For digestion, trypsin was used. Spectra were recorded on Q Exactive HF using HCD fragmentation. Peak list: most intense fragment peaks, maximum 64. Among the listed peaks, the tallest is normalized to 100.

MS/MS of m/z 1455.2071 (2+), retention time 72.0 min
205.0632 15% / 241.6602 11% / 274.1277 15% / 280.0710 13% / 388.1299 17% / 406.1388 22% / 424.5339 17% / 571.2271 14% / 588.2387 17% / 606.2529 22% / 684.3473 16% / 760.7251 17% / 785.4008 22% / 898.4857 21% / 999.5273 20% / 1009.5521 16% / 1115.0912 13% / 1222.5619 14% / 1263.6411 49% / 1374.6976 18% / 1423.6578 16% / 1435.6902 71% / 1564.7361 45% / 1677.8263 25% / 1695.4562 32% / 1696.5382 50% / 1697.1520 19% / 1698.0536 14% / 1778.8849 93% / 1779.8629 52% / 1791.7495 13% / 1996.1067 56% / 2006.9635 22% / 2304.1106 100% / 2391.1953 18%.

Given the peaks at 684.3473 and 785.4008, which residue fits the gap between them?
That is a gap of 101.0535, so it matches threonine (T) (residue mass 101.0477).

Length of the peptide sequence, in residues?
Its length is 27 residues.

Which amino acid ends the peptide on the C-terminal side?
That is lysine (K).

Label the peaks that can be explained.
| m/z | ion |
|---|---|
| 684.35 | y6+ |
| 785.40 | y7+ |
| 898.49 | y8+ |
| 999.53 | y9+ |
| 1263.64 | y11+ |
| 1435.69 | y13+ |
| 1564.74 | y14+ |
| 1677.83 | y15+ |
| 1778.88 | y16+ |
| 2006.96 | y18+ |
| 2304.11 | y21+ |
| 2391.20 | y22+ |
| 205.06 | b2+ |
| 406.14 | b4+ |
| 606.25 | b6+ |
| 388.13 | b4-H2O+ |
| 588.24 | b6-H2O+ |

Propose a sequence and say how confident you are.
M[Oxidation]GNSLSPTVEVTLEGDTYTLTTTSTFK
Reliability: high
Runners-up: n/a

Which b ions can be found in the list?
b2, b4 and b6.